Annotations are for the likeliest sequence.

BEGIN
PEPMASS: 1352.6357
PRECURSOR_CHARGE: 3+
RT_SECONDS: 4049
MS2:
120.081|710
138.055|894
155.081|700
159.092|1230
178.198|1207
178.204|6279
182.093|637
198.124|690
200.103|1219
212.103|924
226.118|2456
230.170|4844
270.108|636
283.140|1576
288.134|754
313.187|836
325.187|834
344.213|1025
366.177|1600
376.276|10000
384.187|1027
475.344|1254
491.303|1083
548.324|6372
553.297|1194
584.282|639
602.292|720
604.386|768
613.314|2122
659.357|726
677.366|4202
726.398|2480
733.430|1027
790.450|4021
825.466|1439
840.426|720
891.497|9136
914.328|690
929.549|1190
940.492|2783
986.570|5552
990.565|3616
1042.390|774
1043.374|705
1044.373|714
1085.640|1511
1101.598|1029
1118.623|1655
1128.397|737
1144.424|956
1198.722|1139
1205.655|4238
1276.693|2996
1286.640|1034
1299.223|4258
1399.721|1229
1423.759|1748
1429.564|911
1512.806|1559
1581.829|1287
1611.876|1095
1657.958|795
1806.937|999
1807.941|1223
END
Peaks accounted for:
- y1, 376.276
- y6, 891.497
- y3, 548.324
- tag ion, 230.170
- y9, 1205.655
- y4, 677.366
- y5, 790.450
- y7, 990.565
- y10, 1276.693
- int PQ, 226.118
- y11, 1423.759
- y8, 1118.623
- int PQG, 283.140
- y13, 1581.829
- W immonium, 159.092
- y15 isotope, 1807.941
- b2, 200.103
- y2, 491.303
- y8-NH3, 1101.598
- int PQGT, 384.187
- y15, 1806.937
- b10-NH3, 1144.424
- b13-CH4SO, 1429.564
- b3, 313.187
- b9-H2O, 1042.390
- y4-H2O, 659.357
- int PQGTFA, 602.292
- b9-NH3 isotope, 1044.373
- F immonium, 120.081
- b9-NH3, 1043.374
- int PQ-CO, 198.124
- b8-H2O, 914.328
- b2-H2O, 182.093
Call: QAIDDDC[Carbamidomethyl]NQTGQM[Oxidation]TAGLLDWPQGTFASQVTLEGDK[TMT6plex] 85%; alternatively other 15%
Calculated monoisotopic mass: 4054.8727 Da | Precursor mass error: +3.1 ppm | Intensity explained: 60% | Cleavages seen: 15 of 34 | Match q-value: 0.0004 | Measured neutral mass: 4054.885 Da | Stretches of unproven order: Q1-A2, D4-W20, P21-Q22, G23-T24

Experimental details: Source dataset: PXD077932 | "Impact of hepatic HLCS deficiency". The origin of the sample is Mus musculus. Protein digestion was performed with trypsin. Instrument used: Orbitrap Fusion Lumos. Fragmentation used: HCD.